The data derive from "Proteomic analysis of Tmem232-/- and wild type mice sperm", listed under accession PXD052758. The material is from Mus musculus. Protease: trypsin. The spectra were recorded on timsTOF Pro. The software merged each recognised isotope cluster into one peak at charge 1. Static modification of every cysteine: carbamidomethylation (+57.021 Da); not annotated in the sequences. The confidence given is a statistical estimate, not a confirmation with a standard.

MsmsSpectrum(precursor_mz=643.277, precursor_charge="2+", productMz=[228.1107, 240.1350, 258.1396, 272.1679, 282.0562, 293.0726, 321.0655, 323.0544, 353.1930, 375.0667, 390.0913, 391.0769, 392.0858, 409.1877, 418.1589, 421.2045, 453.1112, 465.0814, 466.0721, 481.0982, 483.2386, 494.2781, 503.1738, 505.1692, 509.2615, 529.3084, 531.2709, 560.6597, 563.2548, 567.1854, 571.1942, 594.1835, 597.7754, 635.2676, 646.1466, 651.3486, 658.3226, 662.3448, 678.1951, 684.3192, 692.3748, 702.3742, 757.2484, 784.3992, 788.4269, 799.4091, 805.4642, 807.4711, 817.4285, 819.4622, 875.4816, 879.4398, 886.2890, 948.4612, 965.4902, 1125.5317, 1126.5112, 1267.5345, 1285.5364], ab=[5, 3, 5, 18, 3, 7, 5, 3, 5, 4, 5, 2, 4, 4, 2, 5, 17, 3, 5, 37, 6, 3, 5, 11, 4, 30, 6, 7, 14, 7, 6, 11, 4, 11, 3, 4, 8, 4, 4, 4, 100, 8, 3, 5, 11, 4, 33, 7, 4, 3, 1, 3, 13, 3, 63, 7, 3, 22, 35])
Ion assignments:
ion	m/z
y2	272.1679
y4	529.3084
y5	692.3748
y6	805.4642
y7	965.4902
y7(2+)	483.2386
y8	1125.5317
y8(2+)	563.2548
b2	321.0655
b3	481.0982
b4	594.1835
b5	757.2484
b6	886.2890
y6-NH3	788.4269
y7-NH3	948.4612
a2	293.0726
a3	453.1112
Possible sequences:
#1 CCCIYEKPR [very high]
Molecular formula: C52H84N16O16S3
Calculated mass: 1284.5413 Da
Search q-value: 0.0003
From protein: E3 ubiquitin-protein ligase PPP1R11 (Ppp1r11, Q8K1L5)
Organism: Mus musculus
Neutral mass: 1284.539 Da